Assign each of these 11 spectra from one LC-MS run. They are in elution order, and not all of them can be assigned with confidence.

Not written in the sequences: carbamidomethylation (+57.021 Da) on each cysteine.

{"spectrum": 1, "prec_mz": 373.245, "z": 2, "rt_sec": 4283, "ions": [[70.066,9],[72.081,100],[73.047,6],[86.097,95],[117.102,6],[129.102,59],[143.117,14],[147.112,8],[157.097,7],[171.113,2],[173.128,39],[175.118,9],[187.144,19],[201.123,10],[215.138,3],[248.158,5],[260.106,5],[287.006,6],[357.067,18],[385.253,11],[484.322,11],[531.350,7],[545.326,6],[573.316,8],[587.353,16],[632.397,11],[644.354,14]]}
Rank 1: ITVAITK 85%; or LTIALSK 10%
Protein: Ribonucleoside-diphosphate reductase (nrdA, Q88NM8); Protein positions: 49-55; Measured neutral mass: 744.475 Da
Labelled peaks for the first candidate: 72.081 = V immonium, 86.097 = L/I immonium, 129.102 = y1-H2O, 143.117 = internal VA-CO, 147.112 = y1, 171.113 = internal VA, 173.128 = internal TV-CO, 187.144 = a2, 201.123 = internal TV, 215.138 = b2, 248.158 = y2, 531.350 = y5, 632.397 = y6

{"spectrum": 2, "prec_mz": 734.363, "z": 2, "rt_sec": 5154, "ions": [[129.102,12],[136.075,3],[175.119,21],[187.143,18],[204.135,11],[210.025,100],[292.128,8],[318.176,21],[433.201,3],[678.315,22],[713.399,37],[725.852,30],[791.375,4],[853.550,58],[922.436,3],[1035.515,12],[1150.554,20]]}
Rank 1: RYTQEPFLDNGK 90%
Protein: Phosphogluconate dehydratase (edd, Q88P43); Protein positions: 380-391; Measured neutral mass: 1466.711 Da
Labelled peaks: 129.102 = y1-H2O, 136.075 = Y immonium, 204.135 = y2, 318.176 = y3, 433.201 = y4, 678.315 = b5, 725.852 = precursor-NH3++, 922.436 = b7, 1035.515 = b8, 1150.554 = b9

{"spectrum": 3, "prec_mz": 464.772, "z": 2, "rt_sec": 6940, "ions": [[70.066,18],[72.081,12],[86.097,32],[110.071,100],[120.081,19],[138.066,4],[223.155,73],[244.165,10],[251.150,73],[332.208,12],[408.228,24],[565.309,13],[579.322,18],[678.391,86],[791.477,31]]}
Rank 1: HLVGSFRI 90%
Protein: Methyl-accepting chemotaxis protein McpG (mcpG, Q88N45); Protein positions: 617-624; Measured neutral mass: 927.529 Da
Labelled peaks: 72.081 = V immonium, 86.097 = L/I immonium, 110.071 = H immonium, 120.081 = F immonium, 223.155 = a2, 251.150 = b2, 332.208 = b3-H2O, 579.322 = y5, 678.391 = y6, 791.477 = y7

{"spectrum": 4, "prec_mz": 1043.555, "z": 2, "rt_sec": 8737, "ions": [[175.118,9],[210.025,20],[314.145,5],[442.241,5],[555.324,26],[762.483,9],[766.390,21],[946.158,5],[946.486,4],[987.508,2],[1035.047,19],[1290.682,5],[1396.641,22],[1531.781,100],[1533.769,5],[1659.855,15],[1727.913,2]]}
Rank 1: LKGQGAPGSGGGANGDLFLTIR 60%
Measured neutral mass: 2085.095 Da
Labelled peaks: 175.118 = y1, 314.145 = internal GQGA, 555.324 = b6, 762.483 = y6, 766.390 = y16++, 1035.047 = precursor-NH3++, 1290.682 = y13, 1531.781 = y16, 1659.855 = y18

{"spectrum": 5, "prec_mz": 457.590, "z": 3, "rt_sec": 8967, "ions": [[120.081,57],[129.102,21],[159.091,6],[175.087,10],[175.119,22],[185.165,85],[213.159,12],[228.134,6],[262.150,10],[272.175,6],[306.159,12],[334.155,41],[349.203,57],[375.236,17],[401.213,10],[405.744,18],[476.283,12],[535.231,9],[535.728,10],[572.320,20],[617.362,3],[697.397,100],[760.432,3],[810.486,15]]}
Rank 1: AGVFWLPAKPER 90%
Protein: Uncharacterized protein (PP_2277, Q88KL3); Protein positions: 10-21; Measured neutral mass: 1369.748 Da
Labelled peaks: 120.081 = F immonium, 159.091 = W immonium, 175.119 = y1, 228.134 = b3, 306.159 = internal FW-CO, 334.155 = internal FW, 349.203 = y6++, 401.213 = y3, 405.744 = y7++, 572.320 = y9++, 697.397 = y6, 810.486 = y7

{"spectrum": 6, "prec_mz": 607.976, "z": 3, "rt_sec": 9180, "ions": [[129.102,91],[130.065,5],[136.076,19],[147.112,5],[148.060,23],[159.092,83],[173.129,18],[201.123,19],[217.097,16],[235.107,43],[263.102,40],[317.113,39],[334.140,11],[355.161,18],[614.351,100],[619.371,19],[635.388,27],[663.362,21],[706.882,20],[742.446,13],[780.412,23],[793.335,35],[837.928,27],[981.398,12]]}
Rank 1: FDFSHFEAVKPEQIK 50%; or FDFSHFEAVKPEQLK 50%
Measured neutral mass: 1820.906 Da
Labelled peaks for the first candidate: 129.102 = y1-H2O, 147.112 = y1, 235.107 = a2, 263.102 = b2, 355.161 = internal PEQ, 614.351 = y5, 663.362 = y11++, 706.882 = y12++, 742.446 = y6, 780.412 = y13++, 837.928 = y14++, 981.398 = b8

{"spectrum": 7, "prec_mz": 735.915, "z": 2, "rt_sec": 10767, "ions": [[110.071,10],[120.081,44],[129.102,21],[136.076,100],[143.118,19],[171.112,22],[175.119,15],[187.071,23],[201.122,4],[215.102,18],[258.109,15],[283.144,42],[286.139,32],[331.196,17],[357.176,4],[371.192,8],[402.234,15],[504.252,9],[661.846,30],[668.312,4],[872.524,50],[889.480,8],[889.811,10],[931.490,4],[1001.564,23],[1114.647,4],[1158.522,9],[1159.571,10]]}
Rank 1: VDAALEPLFIAPSK 99%
Protein: Farnesyl diphosphate synthase (ispA, Q88QG6); Protein positions: 13-26; Measured neutral mass: 1469.815 Da
Labelled peaks: 120.081 = F immonium, 129.102 = y1-H2O, 215.102 = b2, 258.109 = internal DAA, 286.139 = b3, 331.196 = y3, 357.176 = b4, 371.192 = internal DAAL, 402.234 = y4, 872.524 = y8, 1001.564 = y9, 1114.647 = y10

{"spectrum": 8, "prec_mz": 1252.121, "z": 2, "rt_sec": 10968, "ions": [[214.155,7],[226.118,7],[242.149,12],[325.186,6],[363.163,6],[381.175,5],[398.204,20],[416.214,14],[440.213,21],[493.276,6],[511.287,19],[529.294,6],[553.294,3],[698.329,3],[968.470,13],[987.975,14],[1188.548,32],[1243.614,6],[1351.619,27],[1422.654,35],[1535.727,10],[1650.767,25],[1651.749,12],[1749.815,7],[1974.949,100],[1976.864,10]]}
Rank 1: QISSLPQVDIAYGYGNVTDTAYK 99%
Protein: Glutaminase-asparaginase (ansB, Q88K39); Protein positions: 242-264; Measured neutral mass: 2502.227 Da
Labelled peaks: 214.155 = a2, 226.118 = internal PQ, 242.149 = b2, 325.186 = internal PQV, 398.204 = b4-H2O, 416.214 = b4, 440.213 = internal PQVD, 511.287 = b5-H2O, 529.294 = b5, 553.294 = internal PQVDI, 698.329 = y6, 968.470 = y9, 987.975 = y18++, 1188.548 = y11, 1243.614 = precursor-NH3++, 1351.619 = y12, 1422.654 = y13, 1535.727 = y14, 1650.767 = y15, 1749.815 = y16, 1974.949 = y18

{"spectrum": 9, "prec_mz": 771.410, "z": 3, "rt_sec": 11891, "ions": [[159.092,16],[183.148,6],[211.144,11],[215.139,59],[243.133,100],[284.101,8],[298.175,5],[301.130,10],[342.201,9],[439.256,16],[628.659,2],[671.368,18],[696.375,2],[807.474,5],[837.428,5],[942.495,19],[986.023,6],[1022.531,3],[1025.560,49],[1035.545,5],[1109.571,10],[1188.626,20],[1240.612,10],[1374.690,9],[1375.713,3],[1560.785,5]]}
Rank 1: IEVSPLLDAWYPEKPINKAE 90%
Protein: DUF469 domain-containing protein (PP_2099, Q88L36); Protein positions: 95-114; Measured neutral mass: 2311.208 Da
Labelled peaks: 159.092 = W immonium, 183.148 = internal PL-CO, 211.144 = internal PL, 215.139 = a2, 243.133 = b2, 298.175 = internal SPL, 342.201 = b3, 439.256 = internal PLLD, 671.368 = y6, 837.428 = y14++, 942.495 = y16++, 1025.560 = y9, 1035.545 = y18++, 1188.626 = y10, 1374.690 = y11

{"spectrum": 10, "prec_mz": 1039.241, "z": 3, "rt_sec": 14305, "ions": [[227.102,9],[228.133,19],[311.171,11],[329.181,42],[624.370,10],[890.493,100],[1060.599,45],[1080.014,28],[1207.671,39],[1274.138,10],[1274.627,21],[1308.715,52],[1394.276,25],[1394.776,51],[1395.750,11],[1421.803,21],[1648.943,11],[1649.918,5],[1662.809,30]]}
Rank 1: AGVTPVVFDKNPEIGGLLTFGIPEFKLEK 90%
Protein: Glutamate synthase (NADPH) beta subunit (gltD, Q88CV5); Protein positions: 171-199; Measured neutral mass: 3114.701 Da
Labelled peaks: 227.102 = internal PE, 228.133 = b3, 311.171 = b4-H2O, 329.181 = b4, 624.370 = b7, 890.493 = y7, 1060.599 = y9, 1207.671 = y10, 1308.715 = y11, 1394.276 = y25++, 1394.776 = y25++ iso1, 1421.803 = y12, 1648.943 = y15

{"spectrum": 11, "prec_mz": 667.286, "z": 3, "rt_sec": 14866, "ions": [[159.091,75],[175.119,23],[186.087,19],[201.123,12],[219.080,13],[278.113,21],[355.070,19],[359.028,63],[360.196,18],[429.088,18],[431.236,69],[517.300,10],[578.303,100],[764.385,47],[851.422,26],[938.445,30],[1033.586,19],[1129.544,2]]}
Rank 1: YNEFFNDMSSWFAQGR at M+1 90%
Measured neutral mass: 1998.836 Da (M+1 peak)
Labelled peaks: 159.091 = W immonium, 175.119 = y1, 186.087 = internal QG, 219.080 = internal MS, 278.113 = b2, 360.196 = y3, 431.236 = y4, 578.303 = y5, 764.385 = y6, 851.422 = y7, 938.445 = y8

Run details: Sample source (organism): Pseudomonas putida KT2440. Conditions of this sample: strain: PaW85 (KT2440 isogenic); material: whole cells; genotype: truA deletion; medium: M9 glucose + casamino acids; time: mid-log phase. Digestion of the proteins employed trypsin. The instrument in this experiment was LTQ Orbitrap XL.